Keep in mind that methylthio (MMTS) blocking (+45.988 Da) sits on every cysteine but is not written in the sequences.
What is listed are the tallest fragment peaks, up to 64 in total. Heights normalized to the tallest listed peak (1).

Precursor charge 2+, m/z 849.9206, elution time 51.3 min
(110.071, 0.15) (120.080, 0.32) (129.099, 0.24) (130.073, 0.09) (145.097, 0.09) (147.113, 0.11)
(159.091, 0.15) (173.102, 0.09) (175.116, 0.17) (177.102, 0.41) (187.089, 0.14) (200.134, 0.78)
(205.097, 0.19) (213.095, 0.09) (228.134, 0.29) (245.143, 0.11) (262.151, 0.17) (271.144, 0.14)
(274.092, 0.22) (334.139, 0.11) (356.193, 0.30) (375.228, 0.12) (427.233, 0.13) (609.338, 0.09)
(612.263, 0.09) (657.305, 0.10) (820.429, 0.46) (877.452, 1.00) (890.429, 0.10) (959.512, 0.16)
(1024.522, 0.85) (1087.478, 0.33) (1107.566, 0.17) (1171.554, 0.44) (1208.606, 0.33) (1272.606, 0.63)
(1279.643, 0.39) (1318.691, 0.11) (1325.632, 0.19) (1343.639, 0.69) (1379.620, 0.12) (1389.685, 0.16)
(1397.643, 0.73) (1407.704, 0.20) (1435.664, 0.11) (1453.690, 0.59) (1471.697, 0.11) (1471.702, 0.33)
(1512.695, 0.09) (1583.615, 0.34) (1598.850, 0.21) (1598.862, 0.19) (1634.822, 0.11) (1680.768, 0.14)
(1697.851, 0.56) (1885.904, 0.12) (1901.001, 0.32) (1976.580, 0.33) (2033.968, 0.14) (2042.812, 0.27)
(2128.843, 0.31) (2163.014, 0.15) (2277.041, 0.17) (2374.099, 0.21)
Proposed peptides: {"NIQATM(ox)FGPNSFLSR": "near certain"}
Modifications: oxidation on M6 | Elemental formula: C74H115N21O23S | Theoretical neutral mass: 1697.8195 Da | Error: +4.2 ppm | Bond coverage: 10 of 14 | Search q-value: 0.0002 | Measured neutral mass: 1697.827 Da
Fragment ions: 877.452 -> y8, 1024.522 -> y9, 1343.639 -> y12, 1272.606 -> y11, 1453.690 -> y13-H2O, 820.429 -> y7, 1171.554 -> y10, 177.102 -> internal FG-CO, 1279.643 -> y12-CH4SO, 1208.606 -> y11-CH4SO, 1471.702 -> y13, 120.080 -> imm. F, 356.193 -> b3, 228.134 -> b2, 1407.704 -> y13-CH4SO, 1325.632 -> y12-H2O, 205.097 -> internal FG, 262.151 -> y2, 175.116 -> y1, 427.233 -> b4, 657.305 -> b6-H2O, 609.338 -> y5

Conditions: The sample originates from Acipenser baerii. For digestion, trypsin was used. What were the spectra measured on? Orbitrap Exploris 480.